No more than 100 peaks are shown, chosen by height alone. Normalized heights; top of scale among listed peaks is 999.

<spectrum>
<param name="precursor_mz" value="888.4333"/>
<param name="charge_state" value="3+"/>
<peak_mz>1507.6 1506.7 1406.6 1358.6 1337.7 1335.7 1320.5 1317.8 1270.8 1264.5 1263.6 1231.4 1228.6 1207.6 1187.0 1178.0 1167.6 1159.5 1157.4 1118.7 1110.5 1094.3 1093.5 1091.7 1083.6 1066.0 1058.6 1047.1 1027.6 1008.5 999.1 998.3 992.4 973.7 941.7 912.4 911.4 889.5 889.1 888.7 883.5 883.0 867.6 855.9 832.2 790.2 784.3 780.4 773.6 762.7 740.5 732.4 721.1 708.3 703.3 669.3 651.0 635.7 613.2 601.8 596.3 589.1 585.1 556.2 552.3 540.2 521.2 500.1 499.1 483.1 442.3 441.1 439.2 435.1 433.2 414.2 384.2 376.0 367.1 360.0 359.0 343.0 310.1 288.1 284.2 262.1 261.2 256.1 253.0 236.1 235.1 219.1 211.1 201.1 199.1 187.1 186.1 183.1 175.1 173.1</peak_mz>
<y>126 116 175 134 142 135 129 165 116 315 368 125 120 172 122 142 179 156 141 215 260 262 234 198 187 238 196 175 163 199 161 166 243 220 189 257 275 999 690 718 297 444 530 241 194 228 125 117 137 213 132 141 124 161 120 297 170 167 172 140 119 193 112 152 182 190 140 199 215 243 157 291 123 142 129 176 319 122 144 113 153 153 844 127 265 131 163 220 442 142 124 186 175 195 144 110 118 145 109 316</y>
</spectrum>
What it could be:
  [Carbamidomethyl]-DHM[Oxidation]VLLEFVTAAGITHGMDELYK: unlikely
  DH[Carbamidomethyl]M[Oxidation]VLLEFVTAAGITHGMDELYK: unlikely
  D[Carbamidomethyl]HM[Oxidation]VLLEFVTAAGITHGMDELYK: unlikely
These differ only in where the modification sits.
Measured neutral mass: 2662.278 Da
Fragment ions for the leading candidate: y(4) 552.3, y(8) 992.4, y(9) 1093.5, y(11) 1263.6, y(14) 1506.7, y(17) 2+ 941.7, b(1) 173.1, b(4) 556.2, b(5) 669.3, b(7) 911.4, b(8) 1058.6, y(6)-H2O 780.4, b(3)-H2O 439.2, b(2) or y(2) 310.1, y(11) isotope 1264.5, y(14) isotope 1507.6

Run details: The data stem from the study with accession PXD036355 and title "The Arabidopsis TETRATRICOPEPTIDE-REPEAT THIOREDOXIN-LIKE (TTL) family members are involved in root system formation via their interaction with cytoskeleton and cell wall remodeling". Source organism: Arabidopsis thaliana. Conditions of this sample: material: seedlings (2-week-old); extract: anti-GFP immunoprecipitate. The peptides come from proteins digested with trypsin. The instrument in this experiment was Orbitrap Fusion. MS2 resolution: low (0.5 m/z tolerance).